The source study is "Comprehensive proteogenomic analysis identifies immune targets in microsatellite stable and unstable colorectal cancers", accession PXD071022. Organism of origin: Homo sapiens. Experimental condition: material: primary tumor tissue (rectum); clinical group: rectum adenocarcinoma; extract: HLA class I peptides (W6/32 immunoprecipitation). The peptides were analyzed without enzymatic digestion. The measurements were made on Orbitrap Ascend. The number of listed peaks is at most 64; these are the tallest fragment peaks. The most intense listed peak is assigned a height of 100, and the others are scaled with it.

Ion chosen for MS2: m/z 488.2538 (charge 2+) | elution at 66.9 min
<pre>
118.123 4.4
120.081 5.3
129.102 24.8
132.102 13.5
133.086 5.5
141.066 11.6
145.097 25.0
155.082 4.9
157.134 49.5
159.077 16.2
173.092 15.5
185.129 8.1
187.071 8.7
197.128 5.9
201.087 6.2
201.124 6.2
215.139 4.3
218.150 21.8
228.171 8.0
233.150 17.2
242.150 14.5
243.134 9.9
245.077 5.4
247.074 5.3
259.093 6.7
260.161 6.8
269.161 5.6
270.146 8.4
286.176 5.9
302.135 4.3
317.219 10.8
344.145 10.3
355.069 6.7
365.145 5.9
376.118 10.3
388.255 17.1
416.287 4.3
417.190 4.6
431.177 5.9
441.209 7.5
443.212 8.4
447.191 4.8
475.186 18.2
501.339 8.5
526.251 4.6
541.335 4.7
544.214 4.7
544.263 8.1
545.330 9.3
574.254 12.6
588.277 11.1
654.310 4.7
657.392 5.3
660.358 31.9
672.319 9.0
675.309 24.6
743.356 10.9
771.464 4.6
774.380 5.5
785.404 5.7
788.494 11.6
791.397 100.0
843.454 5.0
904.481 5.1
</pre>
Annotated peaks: 132.10 y1+ +L, 233.15 y2+ +T, 545.33 y5+ +LQA, 173.09 b2+ +TA, 302.14 b3+ +E, 431.18 b4+ +E, 544.26 b5+ +L, 672.32 b6+ +Q, 743.36 b7+ +A, 215.14 y2-H2O+, 286.18 y3-H2O+, 785.40 y7-H2O+, 155.08 b2-H2O+, 526.25 b5-H2O+, 654.31 b6-H2O+, 145.10 a2+, 443.21 internal-AEEL
Possible sequences:
#1 TAEELQATL (99%)
Modifications: none | Molecular formula: C41H70N10O17 | Monoisotopic mass: 974.4920 Da | Precursor mass error: +1.0 ppm | Share of listed intensity explained: 21% | Cleavages seen: 7 of 8 | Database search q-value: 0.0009 | Source protein: Cytospin-B (SPECC1, Q5M775) | Order not fixed by the main ion series: T1-A2
Looks chimeric with: ALMDEVVKA, 2+, precursor 488.26. Ions: 185.13 b2+, 218.15 y2+, 317.22 y3+, 416.29 y4+, 660.36 y6+, 791.40 y7+, 904.48 y8+